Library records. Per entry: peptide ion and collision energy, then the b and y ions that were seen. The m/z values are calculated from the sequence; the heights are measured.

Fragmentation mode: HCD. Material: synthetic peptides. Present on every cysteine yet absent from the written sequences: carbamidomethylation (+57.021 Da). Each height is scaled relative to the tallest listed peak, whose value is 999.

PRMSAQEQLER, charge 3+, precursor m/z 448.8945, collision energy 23
peak 175.119 180 <y1>
peak 209.126 60 <y3²⁺>
peak 236.620 70 <b4²⁺>
peak 254.161 70 <b2>
peak 272.139 150 <b5²⁺>
peak 273.156 110 <y4²⁺>
peak 304.162 430 <y2>
peak 336.168 859 <b6²⁺>
peak 337.677 60 <y5²⁺>
peak 385.202 20 <b3>
peak 400.690 579 <b7²⁺>
peak 401.706 110 <y6²⁺>
peak 417.246 999 <y3>
peak 464.719 400 <b8²⁺>
peak 472.234 180 <b4>
peak 521.261 70 <b9²⁺>
peak 543.271 729 <b5>
peak 545.304 939 <y4>
peak 624.312 20 <y10²⁺>
peak 671.329 559 <b6>
peak 674.347 939 <y5>
peak 800.372 220 <b7>
peak 802.405 70 <y6>
peak 928.431 60 <b8>

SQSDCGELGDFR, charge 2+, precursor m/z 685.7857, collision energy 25
peak 175.119 50 <y1>
peak 216.098 809 <b2>
peak 303.130 130 <b3>
peak 322.187 380 <y2>
peak 418.157 80 <b4>
peak 437.214 60 <y3>
peak 477.211 50 <y8²⁺>
peak 494.236 310 <y4>
peak 578.188 50 <b5>
peak 578.240 70 <y10²⁺>
peak 607.320 270 <y5>
peak 635.209 20 <b6>
peak 642.270 40 <y11²⁺>
peak 736.362 60 <y6>
peak 764.252 70 <b7>
peak 793.384 310 <y7>
peak 877.336 50 <b8>
peak 953.415 270 <y8>
peak 1049.384 40 <b10>
peak 1068.442 250 <y9>
peak 1155.474 999 <y10>

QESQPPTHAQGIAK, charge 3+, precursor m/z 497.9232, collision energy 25
peak 147.113 20 <y1>
peak 218.150 10 <y2>
peak 258.108 20 <b2>
peak 345.140 50 <b3>
peak 362.709 10 <y7²⁺>
peak 461.759 70 <y9²⁺>
peak 510.285 999 <y10²⁺>
peak 587.351 20 <y6>
peak 617.831 90 <y12²⁺>
peak 673.328 10 <b13²⁺>
peak 682.352 30 <y13²⁺>
peak 1019.563 20 <y10>

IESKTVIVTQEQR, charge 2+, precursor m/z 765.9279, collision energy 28
peak 175.119 50 <y1>
peak 243.134 170 <b2>
peak 303.178 190 <y2>
peak 330.166 110 <b3>
peak 432.220 50 <y3>
peak 458.261 140 <b4>
peak 559.309 290 <b5>
peak 601.349 180 <y10²⁺>
peak 644.865 809 <y11²⁺>
peak 658.377 270 <b6>
peak 661.326 500 <y5>
peak 709.386 180 <y12²⁺>
peak 760.395 699 <y6>
peak 771.461 210 <b7>
peak 870.529 140 <b8>
peak 873.479 929 <y7>
peak 972.547 669 <y8>
peak 1073.595 999 <y9>
peak 1201.690 50 <y10>
peak 1288.722 160 <y11>

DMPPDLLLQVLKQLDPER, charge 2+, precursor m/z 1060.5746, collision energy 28
peak 175.119 67 <y1>
peak 401.214 400 <y3>
peak 669.291 33 <b6>
peak 757.384 67 <y6>
peak 782.375 67 <b7>
peak 782.975 67 <y13²⁺>
peak 885.479 67 <y7>
peak 889.015 33 <y15²⁺>
peak 937.541 999 <y16²⁺>
peak 998.563 100 <y8>
peak 1003.061 133 <y17²⁺>
peak 1097.631 67 <y9>
peak 1225.690 100 <y10>
peak 1338.774 100 <y11>
peak 1451.858 33 <y12>
peak 1719.935 67 <b15>
peak 1777.022 67 <y15>

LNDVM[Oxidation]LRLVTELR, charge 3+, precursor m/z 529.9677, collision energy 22
peak 228.134 212 <b2>
peak 288.203 61 <y2>
peak 343.161 61 <b3>
peak 500.319 61 <y8²⁺>
peak 518.293 182 <y4>
peak 573.837 182 <y9²⁺>
peak 623.371 182 <y10²⁺>
peak 680.884 999 <y11²⁺>
peak 737.906 666 <y12²⁺>

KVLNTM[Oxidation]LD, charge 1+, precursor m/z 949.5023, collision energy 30
peak 228.171 177 <b2>
peak 341.255 696 <b3>
peak 394.164 607 <y3>
peak 455.298 557 <b4>
peak 495.212 582 <y4>
peak 556.345 822 <b5>
peak 609.255 341 <y5>
peak 703.381 784 <b6>
peak 722.339 417 <y6>
peak 816.465 999 <b7>

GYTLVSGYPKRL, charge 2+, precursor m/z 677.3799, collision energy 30
peak 221.092 115 <b2>
peak 322.140 423 <b3>
peak 410.737 77 <y7²⁺>
peak 435.224 230 <b4>
peak 460.272 115 <y8²⁺>
peak 513.351 192 <y4>
peak 516.814 115 <y9²⁺>
peak 534.292 38 <b5>
peak 567.338 154 <y10²⁺>
peak 611.833 115 <b11²⁺>
peak 676.414 77 <y5>
peak 733.436 269 <y6>
peak 820.468 999 <y7>
peak 919.536 500 <y8>
peak 1032.620 154 <y9>
peak 1133.668 77 <y10>

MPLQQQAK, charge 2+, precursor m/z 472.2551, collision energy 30
peak 147.113 110 <y1>
peak 218.150 20 <y2>
peak 229.101 50 <b2>
peak 342.185 110 <b3>
peak 346.208 20 <y3>
peak 358.208 20 <y6²⁺>
peak 406.735 999 <y7²⁺>
peak 474.267 80 <y4>
peak 602.326 270 <y5>
peak 715.410 360 <y6>
peak 812.462 599 <y7>

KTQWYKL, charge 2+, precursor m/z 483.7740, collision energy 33
peak 132.102 550 <y1>
peak 230.150 150 <b2>
peak 260.197 999 <y2>
peak 358.208 150 <b3>
peak 423.260 350 <y3>
peak 544.288 250 <b4>
peak 609.340 350 <y4>
peak 707.351 700 <b5>
peak 737.398 200 <y5>
peak 835.446 250 <b6>
peak 838.446 600 <y6>

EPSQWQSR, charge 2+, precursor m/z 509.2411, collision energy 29
peak 175.119 120 <y1>
peak 227.103 20 <b2>
peak 262.151 519 <y2>
peak 288.648 10 <y4²⁺>
peak 352.677 20 <y5²⁺>
peak 390.210 629 <y3>
peak 396.193 90 <y6²⁺>
peak 444.720 150 <y7²⁺>
peak 576.289 999 <y4>
peak 704.347 120 <y5>
peak 756.331 40 <b6>
peak 791.379 420 <y6>
peak 888.432 20 <y7>

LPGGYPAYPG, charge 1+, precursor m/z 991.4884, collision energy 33
peak 173.092 200 <y2>
peak 211.144 40 <b2>
peak 325.187 90 <b4>
peak 336.155 290 <y3>
peak 488.250 599 <b5>
peak 504.245 689 <y5>
peak 585.303 100 <b6>
peak 656.340 509 <b7>
peak 667.309 70 <y6>
peak 819.404 999 <b8>
peak 878.404 120 <y9>
peak 916.456 30 <b9>